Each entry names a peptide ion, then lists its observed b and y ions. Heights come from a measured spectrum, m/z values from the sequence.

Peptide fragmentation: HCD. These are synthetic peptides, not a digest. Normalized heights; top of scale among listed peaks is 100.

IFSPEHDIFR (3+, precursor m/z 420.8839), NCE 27
457.2299 ... 100 = y(7) 2+
500.7460 ... 83 = y(8) 2+
344.1823 ... 24 = y(5) 2+
687.3573 ... 22 = y(5)
574.2871 ... 17 = b(5)
550.2984 ... 16 = y(4)
913.4526 ... 14 = y(7)
816.3999 ... 11 = y(6)
435.2714 ... 10 = y(3)
261.1598 ... 7 = b(2)
408.7036 ... 7 = y(6) 2+
175.1190 ... 5 = y(1)
322.1874 ... 4 = y(2)
413.6901 ... 4 = b(7) 2+
826.3730 ... 2 = b(7)

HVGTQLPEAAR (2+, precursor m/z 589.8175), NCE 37
942.5003 ... 100 = y(9)
237.1346 ... 39 = b(2)
1041.5687 ... 32 = y(10)
543.2885 ... 21 = y(5)
175.1190 ... 13 = y(1)
317.1932 ... 11 = y(3)
656.3726 ... 9 = y(6)
784.4312 ... 7 = y(7)
885.4789 ... 7 = y(8)
523.2623 ... 3 = b(5)
636.3464 ... 3 = b(6)
294.1561 ... 2 = b(3)
246.1561 ... 1 = y(2)
446.2358 ... 1 = y(4)

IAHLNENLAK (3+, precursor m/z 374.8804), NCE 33
147.1128 ... 100 = y(1)
322.1874 ... 77 = b(3)
218.1499 ... 51 = y(2)
801.4465 ... 30 = y(7)
331.2340 ... 18 = y(3)
549.3143 ... 16 = b(5)
688.3624 ... 15 = y(6)
445.2769 ... 13 = y(4)
469.7563 ... 13 = y(8) 2+
505.2749 ... 13 = y(9) 2+
792.3999 ... 13 = b(7)
435.2714 ... 10 = b(4)
678.3569 ... 8 = b(6)
185.1284 ... 7 = b(2)

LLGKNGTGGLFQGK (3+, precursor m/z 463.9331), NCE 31
864.4574 ... 100 = y(9)
479.2613 ... 57 = y(4)
706.3882 ... 50 = y(7)
204.1343 ... 47 = y(2)
582.3120 ... 36 = y(12) 2+
147.1128 ... 28 = y(1)
638.8541 ... 26 = y(13) 2+
227.1754 ... 25 = b(2)
332.1928 ... 24 = y(3)
649.3668 ... 24 = y(6)
553.8013 ... 22 = y(11) 2+
807.4359 ... 15 = y(8)
592.3453 ... 11 = y(5)
240.1343 ... 5 = y(4) 2+